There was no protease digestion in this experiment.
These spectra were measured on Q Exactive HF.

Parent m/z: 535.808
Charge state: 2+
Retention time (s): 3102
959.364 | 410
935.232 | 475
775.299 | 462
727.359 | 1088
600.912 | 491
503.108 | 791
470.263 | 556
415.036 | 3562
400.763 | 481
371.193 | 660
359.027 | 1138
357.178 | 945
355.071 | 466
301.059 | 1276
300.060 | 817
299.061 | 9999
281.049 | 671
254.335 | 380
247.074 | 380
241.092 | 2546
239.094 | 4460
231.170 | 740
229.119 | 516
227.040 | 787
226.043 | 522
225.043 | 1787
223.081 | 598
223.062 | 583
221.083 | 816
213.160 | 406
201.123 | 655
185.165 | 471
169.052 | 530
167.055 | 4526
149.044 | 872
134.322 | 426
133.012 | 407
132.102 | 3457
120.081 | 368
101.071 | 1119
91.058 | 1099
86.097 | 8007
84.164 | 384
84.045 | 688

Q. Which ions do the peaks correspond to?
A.
y1 132.10
y2 231.17
b2 229.12
b3 357.18
b4 470.26
b6 727.36
y2-H2O 213.16
a2 201.12
int EQI 371.19
Imm-E-H2O 84.05
Imm-L/I 86.10
Imm-Q 101.07

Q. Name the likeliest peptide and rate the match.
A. VEQIQELVL
Assignment confidence: 99%

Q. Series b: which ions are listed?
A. b2, b3, b4 and b6.

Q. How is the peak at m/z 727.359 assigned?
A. m/z 727.359 = b6; the first 6 residues (VEQIQE), charge 1+.

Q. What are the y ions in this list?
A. y1 and y2.